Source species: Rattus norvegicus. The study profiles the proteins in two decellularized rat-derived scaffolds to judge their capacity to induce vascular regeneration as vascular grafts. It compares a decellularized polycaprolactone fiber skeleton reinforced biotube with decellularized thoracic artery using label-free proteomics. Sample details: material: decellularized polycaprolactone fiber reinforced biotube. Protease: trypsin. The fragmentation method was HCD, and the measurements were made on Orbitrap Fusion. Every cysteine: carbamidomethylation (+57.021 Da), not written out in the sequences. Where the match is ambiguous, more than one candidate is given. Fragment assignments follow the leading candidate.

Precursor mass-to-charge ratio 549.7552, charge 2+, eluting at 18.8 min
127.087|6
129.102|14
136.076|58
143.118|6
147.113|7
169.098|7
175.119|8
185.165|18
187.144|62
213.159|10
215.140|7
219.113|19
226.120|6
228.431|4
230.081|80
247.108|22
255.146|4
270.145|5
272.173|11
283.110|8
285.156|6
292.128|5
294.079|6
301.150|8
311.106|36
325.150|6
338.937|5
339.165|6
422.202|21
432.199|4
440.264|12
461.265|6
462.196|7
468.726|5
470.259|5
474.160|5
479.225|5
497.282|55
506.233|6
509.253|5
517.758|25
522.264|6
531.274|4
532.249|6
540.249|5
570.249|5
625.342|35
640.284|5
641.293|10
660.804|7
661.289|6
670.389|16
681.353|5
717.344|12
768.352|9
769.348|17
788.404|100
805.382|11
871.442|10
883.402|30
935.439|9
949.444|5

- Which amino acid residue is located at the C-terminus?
  Arginine, R.

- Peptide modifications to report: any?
  Yes. Modification list: oxidation on M2.

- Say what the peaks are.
  788.404 y7, 136.076 immonium Y, 497.282 y5, 311.106 b2, 625.342 y6, 517.758 precursor-CH4SO(2+), 247.108 b2-CH4SO, 440.264 y4, 272.173 y2, 871.442 y8-CH4SO, 935.439 y8, 283.110 a2, 175.119 y1, 226.120 int GPA, 255.146 y2-NH3

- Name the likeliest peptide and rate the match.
  YM[Oxidation]YQGPAPR, confident

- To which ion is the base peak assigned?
  It is y7 at m/z 788.404: the last 7 residues (YQGPAPR), charge 1+.

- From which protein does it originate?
  Ectonucleotide pyrophosphatase/phosphodiesterase family member 3 (Enpp3, P97675), residues 397 to 405; the same sequence is also encoded elsewhere (other genes: 1).